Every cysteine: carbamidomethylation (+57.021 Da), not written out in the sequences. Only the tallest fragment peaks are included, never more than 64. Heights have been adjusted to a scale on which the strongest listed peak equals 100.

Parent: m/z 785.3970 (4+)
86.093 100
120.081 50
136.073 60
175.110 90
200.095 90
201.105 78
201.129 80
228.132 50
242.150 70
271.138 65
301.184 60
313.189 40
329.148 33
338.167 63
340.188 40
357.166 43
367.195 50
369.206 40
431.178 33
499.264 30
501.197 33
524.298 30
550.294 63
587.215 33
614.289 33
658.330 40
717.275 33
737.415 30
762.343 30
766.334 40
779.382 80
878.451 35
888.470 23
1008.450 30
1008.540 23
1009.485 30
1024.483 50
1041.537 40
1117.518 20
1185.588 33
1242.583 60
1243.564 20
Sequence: AQALGVSINDINTTLGAAWGGSYVNDFIDR
Assignment confidence: toss-up
Precursor neutral mass: 3137.559 Da
Peak annotations:
- 550.29: y4
- 779.38: y6
- 878.45: y7
- 1242.58: y11
- 271.14: b3
- 762.34: y6-17
- 1024.48: y8-17
- 367.20: b4-17
- 242.15: ALG internal
- 313.19: QAL internal
- 329.15: VND internal
- 120.08: F immonium
- 136.07: Y immonium

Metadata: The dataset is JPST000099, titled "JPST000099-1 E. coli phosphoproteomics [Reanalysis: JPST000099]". Organism of origin: Escherichia coli. Sample conditions: extract: phosphopeptide enrichment. Proteolysis was carried out with trypsin. MS used: TripleTOF 5600.